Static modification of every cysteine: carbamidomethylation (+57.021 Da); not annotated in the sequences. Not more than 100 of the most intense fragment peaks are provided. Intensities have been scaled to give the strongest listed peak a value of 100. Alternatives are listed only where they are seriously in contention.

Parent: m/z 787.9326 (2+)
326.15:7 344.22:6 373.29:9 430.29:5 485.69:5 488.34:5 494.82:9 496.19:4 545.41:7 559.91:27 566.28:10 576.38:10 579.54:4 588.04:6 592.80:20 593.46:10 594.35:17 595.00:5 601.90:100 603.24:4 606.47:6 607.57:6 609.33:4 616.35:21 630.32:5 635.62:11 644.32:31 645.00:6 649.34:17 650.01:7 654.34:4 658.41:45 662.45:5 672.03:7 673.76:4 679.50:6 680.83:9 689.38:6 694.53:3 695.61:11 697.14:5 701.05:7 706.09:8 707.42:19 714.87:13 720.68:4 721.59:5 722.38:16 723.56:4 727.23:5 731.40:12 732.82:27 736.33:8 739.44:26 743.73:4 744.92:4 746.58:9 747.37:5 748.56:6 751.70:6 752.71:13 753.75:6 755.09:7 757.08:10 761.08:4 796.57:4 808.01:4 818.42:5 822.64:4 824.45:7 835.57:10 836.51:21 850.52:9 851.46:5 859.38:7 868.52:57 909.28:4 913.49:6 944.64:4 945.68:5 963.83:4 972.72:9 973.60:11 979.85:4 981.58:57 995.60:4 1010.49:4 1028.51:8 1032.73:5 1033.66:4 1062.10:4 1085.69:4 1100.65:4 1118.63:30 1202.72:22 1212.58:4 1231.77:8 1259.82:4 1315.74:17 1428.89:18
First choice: LTELHLEHNDLIK (prob. 99%)
Elemental formula: C70H115N19O22; Calculated mass: 1573.8464 Da; Matched intensity: 56%; Observed mass: 1573.851 Da; Order not fixed by the main ion series: none
Annotated peaks:
| m/z | ion |
|---|---|
| 373.29 | y3 +LIK |
| 488.34 | y4 +D |
| 739.44 | y6 +HN |
| 868.52 | y7 +E |
| 981.58 | y8 +L |
| 1118.63 | y9 +H |
| 559.91 | y9^2+ |
| 1231.77 | y10 +L |
| 616.35 | y10^2+ |
| 680.83 | y11^2+ +E |
| 731.40 | y12^2+ +T |
| 344.22 | b3 +LTE |
| 594.35 | b5 +LH |
| 707.42 | b6 +L |
| 836.51 | b7 +E |
| 973.60 | b8 +H |
| 1202.72 | b10 +ND |
| 601.90 | b10^2+ |
| 1315.74 | b11 +L |
| 658.41 | b11^2+ |
| 1428.89 | b12 +I |
| 850.52 | y7-H2O |
| 1100.65 | y9-H2O |
| 326.15 | b3-H2O |
| 576.38 | b5-H2O |
| 689.38 | b6-H2O |
| 818.42 | b7-H2O |
| 566.28 | a5 |
| 679.50 | a6 |
| 722.38 | y6-NH3 or y12-H2O^2+ |

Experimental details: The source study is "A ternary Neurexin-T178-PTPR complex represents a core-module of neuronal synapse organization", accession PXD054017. Species listed for the study: Mus musculus and Rattus norvegicus. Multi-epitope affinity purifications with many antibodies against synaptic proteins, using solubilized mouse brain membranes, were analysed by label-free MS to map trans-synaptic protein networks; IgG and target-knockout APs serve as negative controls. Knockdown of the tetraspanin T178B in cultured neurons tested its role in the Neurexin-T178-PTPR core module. Conditions of this sample: material: brain membrane fraction; treatment: affinity purification with anti-NRX1-3; method: Orbitrap Elite, CID top10. Digestion protease: trypsin. Frag. method: CID. Expect fragment mass errors of up to 0.5 m/z.